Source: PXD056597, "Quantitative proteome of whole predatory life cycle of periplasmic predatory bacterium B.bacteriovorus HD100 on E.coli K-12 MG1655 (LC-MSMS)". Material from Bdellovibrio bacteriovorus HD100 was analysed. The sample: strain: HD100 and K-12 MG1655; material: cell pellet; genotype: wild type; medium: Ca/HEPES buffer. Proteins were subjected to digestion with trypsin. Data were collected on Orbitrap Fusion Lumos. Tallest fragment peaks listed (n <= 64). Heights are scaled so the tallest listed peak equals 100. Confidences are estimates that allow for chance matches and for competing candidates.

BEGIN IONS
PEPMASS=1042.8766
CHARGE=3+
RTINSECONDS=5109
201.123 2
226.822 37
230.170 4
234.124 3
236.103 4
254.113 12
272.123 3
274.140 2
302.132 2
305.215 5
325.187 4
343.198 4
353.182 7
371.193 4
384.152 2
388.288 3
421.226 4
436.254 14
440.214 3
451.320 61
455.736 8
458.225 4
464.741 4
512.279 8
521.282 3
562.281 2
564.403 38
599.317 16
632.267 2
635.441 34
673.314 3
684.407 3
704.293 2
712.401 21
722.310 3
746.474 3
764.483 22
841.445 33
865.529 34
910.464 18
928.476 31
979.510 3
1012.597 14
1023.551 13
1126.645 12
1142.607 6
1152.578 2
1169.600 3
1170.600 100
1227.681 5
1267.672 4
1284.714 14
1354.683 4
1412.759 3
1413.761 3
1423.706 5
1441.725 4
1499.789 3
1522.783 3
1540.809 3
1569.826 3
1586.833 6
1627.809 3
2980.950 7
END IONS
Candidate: (tmtpro)-MYLESLEPSSVSSQGTNFTEALK(tmtpro), 0.99
PTMs: a TMTpro tag on the N-terminus and a TMTpro tag on K23
Theoretical neutral mass: 3125.6088 Da
Intensity explained: 80%
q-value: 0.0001
Protein match: VWFA domain-containing protein (batB, Q6MJI4)
Residues: 155-177
Organism: Bdellovibrio bacteriovorus
Neutral mass: 3125.608 Da
Residues whose order the peaks leave open: L6-E7, P8-S9
Peak identities:
451.32 y(1)+
564.40 y(2)+
635.44 y(3)+
764.48 y(4)+
865.53 y(5)+
1012.60 y(6)+
1126.65 y(7)+
1227.68 y(8)+
1284.71 y(9)+
1412.76 y(10)+
1499.79 y(11)+
1586.83 y(12)+
436.25 b(1)+
599.32 b(2)+
712.40 b(3)+
841.45 b(4)+
928.48 b(5)+
1170.60 b(7)+
1354.68 b(9)+
1441.73 b(10)+
1627.81 b(12)+
746.47 y(4)-H2O+
910.46 b(5)-H2O+
1023.55 b(6)-H2O+
1423.71 b(10)-H2O+
1522.78 b(11)-H2O+
684.41 a(3)+
1142.61 a(7)+
201.12 int(SL)
254.11 int(PSS-H2O)
272.12 int(PSS)
274.14 int(SSV)
302.13 int(TEA)
371.19 int(PSSV)
458.23 int(PSSVS)
305.22 whole tag
1413.76 y(10)+ isotope